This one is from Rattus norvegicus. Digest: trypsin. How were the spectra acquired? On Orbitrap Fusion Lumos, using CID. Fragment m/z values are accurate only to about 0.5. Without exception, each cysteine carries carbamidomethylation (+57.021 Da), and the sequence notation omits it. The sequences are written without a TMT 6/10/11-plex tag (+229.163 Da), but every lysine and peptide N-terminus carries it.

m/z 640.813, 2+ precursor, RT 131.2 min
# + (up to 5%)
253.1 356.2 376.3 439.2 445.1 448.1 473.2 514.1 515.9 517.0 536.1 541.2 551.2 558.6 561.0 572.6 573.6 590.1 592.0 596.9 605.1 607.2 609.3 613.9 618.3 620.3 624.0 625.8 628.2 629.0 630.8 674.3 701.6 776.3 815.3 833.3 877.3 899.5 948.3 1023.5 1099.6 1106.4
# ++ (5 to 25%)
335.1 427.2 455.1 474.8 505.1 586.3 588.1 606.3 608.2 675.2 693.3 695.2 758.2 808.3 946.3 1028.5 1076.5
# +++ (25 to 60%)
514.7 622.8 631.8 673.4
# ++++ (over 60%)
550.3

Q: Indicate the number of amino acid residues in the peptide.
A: The peptide has 9 residues.

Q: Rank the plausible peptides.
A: QDLSPEEAY
Confidence: confident, 99%
Other possibilities: none in contention

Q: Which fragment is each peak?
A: 253.1 is y2; 473.2 is b2; 586.3 is b3; 608.2 is y5; 609.3 is y5 iso1; 631.8 is parent-H2O^2; 673.4 is b4; 674.3 is b4 iso1; 695.2 is y6; 808.3 is y7; 899.5 is b6; 1028.5 is b7; 1099.6 is b8

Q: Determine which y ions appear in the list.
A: y2, y5, y6 and y7.

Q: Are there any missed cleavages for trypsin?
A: No, none.

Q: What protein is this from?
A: Proteasome subunit beta type-8 (Psmb8, P28064), residues 217 to 225.

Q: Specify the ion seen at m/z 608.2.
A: For m/z 608.2, the assignment is y5: the last 5 residues (PEEAY), charge 1+.